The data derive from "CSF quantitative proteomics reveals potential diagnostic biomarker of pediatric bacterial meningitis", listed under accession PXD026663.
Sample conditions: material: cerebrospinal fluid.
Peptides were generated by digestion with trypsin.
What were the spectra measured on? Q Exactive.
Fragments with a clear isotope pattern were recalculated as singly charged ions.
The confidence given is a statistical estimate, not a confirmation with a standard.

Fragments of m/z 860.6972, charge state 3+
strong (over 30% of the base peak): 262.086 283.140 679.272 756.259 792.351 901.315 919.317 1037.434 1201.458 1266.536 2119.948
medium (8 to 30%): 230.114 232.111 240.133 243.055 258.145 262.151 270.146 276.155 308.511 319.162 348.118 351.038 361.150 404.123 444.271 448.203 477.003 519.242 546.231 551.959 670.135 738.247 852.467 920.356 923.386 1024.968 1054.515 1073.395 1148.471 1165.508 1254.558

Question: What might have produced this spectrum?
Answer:
1. EEC(cam)EHAYPGQITQNMLC(cam)AGDEK: 99%

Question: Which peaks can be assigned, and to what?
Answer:
230.11 int. TQ
258.15 y2-H2O
276.16 y2
283.14 int. PGQ
404.12 int. C(cam)AGD
448.20 y4
519.24 y5
679.27 y6
738.25 b6-H2O
756.26 b6
792.35 y7
901.32 b7-H2O
919.32 b7
923.39 y8
1037.43 y9
1073.40 b9
1148.47 y10-NH3
1165.51 y10
1201.46 b10
1266.54 y11

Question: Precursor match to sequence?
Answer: The expected m/z is 860.6982, making the error -1.1 ppm.

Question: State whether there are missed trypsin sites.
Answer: No missed cleavages.

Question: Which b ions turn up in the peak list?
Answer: b6, b7, b9 and b10.